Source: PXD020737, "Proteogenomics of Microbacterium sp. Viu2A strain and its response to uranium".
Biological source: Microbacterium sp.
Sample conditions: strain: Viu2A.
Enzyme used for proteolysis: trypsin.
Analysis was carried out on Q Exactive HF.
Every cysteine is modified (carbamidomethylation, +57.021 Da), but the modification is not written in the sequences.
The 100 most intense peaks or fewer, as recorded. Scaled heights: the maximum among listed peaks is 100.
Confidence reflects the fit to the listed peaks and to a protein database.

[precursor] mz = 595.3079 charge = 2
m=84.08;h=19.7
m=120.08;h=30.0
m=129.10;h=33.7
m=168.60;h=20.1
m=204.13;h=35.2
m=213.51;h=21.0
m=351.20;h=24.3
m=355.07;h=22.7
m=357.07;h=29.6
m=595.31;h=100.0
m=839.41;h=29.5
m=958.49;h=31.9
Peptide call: GRGPGGGTAGAFGK, possible
Precursor neutral mass: 1188.601 Da
Peak identities:
ion	m/z
K-NH3 immonium	84.08
F immonium	120.08
y1-H2O	129.10
y2	204.13
y3	351.20
parent++	595.31
b11	839.41
y12-H2O	958.49